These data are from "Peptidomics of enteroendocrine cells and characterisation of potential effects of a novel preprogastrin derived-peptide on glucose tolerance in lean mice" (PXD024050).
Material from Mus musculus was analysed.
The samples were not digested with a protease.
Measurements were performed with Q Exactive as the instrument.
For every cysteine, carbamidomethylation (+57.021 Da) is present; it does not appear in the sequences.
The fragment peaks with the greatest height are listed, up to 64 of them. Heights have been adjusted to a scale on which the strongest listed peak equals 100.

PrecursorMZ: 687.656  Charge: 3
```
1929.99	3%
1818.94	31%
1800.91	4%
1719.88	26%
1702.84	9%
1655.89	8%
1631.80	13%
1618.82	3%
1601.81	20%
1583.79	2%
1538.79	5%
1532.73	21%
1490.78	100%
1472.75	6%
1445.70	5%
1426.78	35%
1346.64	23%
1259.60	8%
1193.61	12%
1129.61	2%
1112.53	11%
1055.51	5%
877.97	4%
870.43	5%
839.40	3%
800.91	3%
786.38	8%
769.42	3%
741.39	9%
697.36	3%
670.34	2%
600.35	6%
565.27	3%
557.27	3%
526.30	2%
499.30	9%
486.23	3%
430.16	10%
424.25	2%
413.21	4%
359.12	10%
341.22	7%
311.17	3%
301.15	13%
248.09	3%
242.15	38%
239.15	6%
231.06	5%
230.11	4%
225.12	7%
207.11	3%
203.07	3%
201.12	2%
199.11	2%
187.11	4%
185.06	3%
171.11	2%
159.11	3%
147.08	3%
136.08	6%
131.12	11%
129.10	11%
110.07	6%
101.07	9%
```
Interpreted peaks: immonium Q (101.07) | immonium H (110.07) | y1-H2O (129.10) | a2 (203.07) | y3++ (207.11) | b2 (231.06) | b3 (359.12) | y3 (413.21) | b4 (430.16) | y4 (526.30) | y7 (741.39) | y8 (870.43) | y10 (1055.51) | y11 (1112.53) | y12 (1259.60) | y13 (1346.64) | y14 (1445.70) | y15 (1532.73) | y16 (1631.80) | y17 (1702.84)
Leading candidate: DDQAVSVSFGGQEGSALHEK, probability 0.99
Modifications: none; Monoisotopic mass: 2059.9447 Da; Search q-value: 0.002; Protein: Alpha-defensin 21 (Defa21, Q8C1P2); Residues: 38-57; Organism: Mus musculus; Neutral mass: 2059.946 Da